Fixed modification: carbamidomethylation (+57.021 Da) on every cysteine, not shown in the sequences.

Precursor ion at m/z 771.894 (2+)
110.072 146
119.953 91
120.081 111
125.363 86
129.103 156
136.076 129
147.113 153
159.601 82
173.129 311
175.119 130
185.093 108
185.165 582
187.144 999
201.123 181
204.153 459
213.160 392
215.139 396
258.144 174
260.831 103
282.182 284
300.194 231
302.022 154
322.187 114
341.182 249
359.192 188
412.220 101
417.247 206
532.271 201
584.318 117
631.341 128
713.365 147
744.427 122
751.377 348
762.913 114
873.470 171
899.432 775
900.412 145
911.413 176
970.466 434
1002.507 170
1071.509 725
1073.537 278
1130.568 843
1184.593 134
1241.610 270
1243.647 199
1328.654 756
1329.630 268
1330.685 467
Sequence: TISGLTAGEEYVFR - confident
Chemical formula: C69H107N17O23
Cleavages seen: 10 of 13
Protein: Titin (TTN, Q8WZ42)
Residues: 26281-26294
Taxon: Homo sapiens
Marked peaks:
m/z 187.144: a2
m/z 899.432: y7
m/z 1328.654: y12
m/z 1071.509: y9
m/z 970.466: y8
m/z 215.139: b2
m/z 173.129: int(IS-28)
m/z 1241.610: y11
m/z 341.182: b4-18
m/z 359.192: b4
m/z 201.123: int(IS)
m/z 258.144: int(ISG)
m/z 713.365: y5
m/z 1184.593: y10
m/z 175.119: y1
m/z 136.076: Imm-Y
m/z 584.318: y4
m/z 322.187: y2
m/z 120.081: Imm-F

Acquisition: This sample is of Homo sapiens origin. Sample details: run type: pooled QC; method: Q Exactive HF-X, label-free data-dependent acquisition, unfractionated. enzyme=trypsin. Fragment ions were generated by HCD.